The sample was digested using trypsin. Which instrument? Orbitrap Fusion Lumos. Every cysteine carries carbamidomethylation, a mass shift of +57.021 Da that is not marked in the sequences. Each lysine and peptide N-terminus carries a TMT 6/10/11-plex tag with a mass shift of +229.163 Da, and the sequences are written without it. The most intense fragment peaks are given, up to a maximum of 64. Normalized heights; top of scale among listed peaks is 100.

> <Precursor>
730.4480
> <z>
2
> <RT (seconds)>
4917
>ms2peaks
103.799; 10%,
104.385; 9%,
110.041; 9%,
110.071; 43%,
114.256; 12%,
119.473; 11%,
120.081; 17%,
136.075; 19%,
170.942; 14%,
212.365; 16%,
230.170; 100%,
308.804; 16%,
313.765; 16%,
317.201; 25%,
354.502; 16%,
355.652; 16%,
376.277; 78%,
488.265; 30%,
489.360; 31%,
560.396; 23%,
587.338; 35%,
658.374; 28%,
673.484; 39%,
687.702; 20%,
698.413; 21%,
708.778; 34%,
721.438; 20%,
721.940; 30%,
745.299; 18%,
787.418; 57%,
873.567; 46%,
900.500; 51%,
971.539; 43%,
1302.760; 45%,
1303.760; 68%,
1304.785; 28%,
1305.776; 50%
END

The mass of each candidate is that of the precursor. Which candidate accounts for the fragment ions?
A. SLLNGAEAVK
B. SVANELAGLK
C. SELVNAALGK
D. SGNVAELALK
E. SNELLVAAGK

(D)
The b and y ions that match come to 2 for A, 4 for B, 2 for C, 12 for D and 2 for E.

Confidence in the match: 0.99
Explained peaks:
230.170 → cleaved tag
317.201 → b1
376.277 → y1
488.265 → b3
489.360 → y2
560.396 → y3
587.338 → b4
658.374 → b5
673.484 → y4
721.438 → parent-H2O 2+
721.940 → parent-NH3 2+
787.418 → b6
873.567 → y6
900.500 → b7
971.539 → b8